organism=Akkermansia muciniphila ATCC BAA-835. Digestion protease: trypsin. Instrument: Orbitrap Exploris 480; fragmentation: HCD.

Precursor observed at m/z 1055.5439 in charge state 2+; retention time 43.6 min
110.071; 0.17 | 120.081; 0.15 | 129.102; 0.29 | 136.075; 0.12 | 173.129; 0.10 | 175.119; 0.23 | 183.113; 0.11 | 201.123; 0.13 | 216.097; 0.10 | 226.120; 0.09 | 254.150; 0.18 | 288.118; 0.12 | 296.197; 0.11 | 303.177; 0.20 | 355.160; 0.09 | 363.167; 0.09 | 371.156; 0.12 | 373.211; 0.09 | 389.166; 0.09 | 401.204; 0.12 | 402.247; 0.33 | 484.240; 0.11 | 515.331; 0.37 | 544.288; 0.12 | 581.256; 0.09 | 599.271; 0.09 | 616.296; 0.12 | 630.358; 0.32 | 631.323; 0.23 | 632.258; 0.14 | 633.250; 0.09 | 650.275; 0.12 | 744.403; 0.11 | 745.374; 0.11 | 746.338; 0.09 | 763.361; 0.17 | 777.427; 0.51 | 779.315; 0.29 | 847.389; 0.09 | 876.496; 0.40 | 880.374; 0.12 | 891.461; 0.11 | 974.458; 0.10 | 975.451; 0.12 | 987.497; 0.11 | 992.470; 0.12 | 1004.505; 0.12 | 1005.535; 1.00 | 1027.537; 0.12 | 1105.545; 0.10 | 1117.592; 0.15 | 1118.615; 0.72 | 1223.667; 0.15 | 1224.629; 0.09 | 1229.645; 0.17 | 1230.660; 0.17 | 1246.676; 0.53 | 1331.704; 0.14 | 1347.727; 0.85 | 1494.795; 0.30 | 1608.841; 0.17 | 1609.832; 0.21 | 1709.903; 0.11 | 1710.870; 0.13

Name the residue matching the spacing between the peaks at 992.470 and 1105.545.
That is a gap of 113.075, so it matches leucine or isoleucine (L/I) (residue mass 113.084).

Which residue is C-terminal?
Arginine, i.e. R.

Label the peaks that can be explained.
ion	m/z
immonium F	120.081
a2	173.129
y1	175.119
b2-H2O	183.113
b2	201.123
int(TN)	216.097
b3-H2O	254.150
int(SAE)	288.118
y2	303.177
int(TNF)	363.167
a4	373.211
int(SAET)	389.166
b4	401.204
y3	402.247
b5-H2O	484.240
y4	515.331
b6-NH3	599.271
b6	616.296
y5	630.358
b7-NH3	746.338
b7	763.361
y6	777.427
b8-NH3	847.389
y7	876.496
b9-H2O	974.458
b9-NH3	975.451
b9	992.470
y8	1005.535
b10	1105.545
y9	1118.615
y10-NH3	1229.645
y10	1246.676
y11	1347.727
y12	1494.795
y13	1608.841
y13 isotope	1609.832
y14	1709.903

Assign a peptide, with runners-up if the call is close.
ISAETNFTQIEVFDIVQR
Estimated confidence: confident

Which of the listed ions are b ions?
b2, b4, b6, b7, b9 and b10.

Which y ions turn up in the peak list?
y1, y2, y3, y4, y5, y6, y7, y8, y9, y10, y11, y12, y13 and y14.

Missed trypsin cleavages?
Zero missed sites.

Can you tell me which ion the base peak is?
For m/z 1005.535, the assignment is y8: the last 8 residues (EVFDIVQR), charge 1+.